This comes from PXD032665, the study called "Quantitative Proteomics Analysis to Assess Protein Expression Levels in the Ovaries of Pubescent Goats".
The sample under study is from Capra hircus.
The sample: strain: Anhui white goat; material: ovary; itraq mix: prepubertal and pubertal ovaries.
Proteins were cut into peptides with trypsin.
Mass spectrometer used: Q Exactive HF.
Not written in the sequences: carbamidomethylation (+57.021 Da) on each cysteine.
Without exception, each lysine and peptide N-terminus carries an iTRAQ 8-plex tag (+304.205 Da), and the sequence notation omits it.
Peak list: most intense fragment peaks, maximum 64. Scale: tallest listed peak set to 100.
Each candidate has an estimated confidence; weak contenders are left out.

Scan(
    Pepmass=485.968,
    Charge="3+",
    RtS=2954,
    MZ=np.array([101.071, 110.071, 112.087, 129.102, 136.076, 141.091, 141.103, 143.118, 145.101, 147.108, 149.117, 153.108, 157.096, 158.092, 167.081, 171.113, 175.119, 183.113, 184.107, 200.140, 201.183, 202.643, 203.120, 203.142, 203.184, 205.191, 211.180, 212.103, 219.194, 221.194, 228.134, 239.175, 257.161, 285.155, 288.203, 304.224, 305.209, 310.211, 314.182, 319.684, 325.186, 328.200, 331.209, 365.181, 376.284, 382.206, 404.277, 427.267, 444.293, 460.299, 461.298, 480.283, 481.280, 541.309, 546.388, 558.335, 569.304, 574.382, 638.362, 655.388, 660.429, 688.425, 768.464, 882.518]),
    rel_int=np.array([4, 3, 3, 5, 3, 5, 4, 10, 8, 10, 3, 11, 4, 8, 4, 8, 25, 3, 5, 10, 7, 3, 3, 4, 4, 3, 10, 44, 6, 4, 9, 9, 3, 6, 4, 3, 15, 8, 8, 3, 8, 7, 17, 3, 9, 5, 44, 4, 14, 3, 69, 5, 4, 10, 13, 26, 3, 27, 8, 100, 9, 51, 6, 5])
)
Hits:
1. VGLNLPNIGVR - 0.99
Mods: only the fixed ones
Formula: C58[13C]7H114N19[15N]O17
Calculated monoisotopic mass: 1454.8876 Da
Cleavages seen: 9 of 10
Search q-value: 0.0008
Precursor neutral mass: 1454.882 Da
Stretches of unproven order: G9-V10
Fragment assignments:
655.388	y6
461.298	b2
688.425	b4
404.277	b1
212.103	internal-PN
574.382	b3
558.335	y5
175.119	y1
331.209	y3
444.293	y4
546.388	a3
541.309	y5-NH3
200.140	internal-LN-CO
143.118	internal-GL-CO
376.284	a1
228.134	internal-LN
660.429	a4
314.182	y3-NH3
638.362	y6-NH3
171.113	internal-GL
325.186	internal-NLP
158.092	y1-NH3
328.200	y6++
285.155	internal-GLN
768.464	y7
882.518	y8
382.206	internal-PNIG
184.107	internal-PN-CO
129.102	internal-GV-CO
157.096	internal-GV
427.267	y4-NH3
481.280	internal-PNIGV
257.161	y2-NH3
319.684	y6-NH3++
112.087	imm(R-NH3)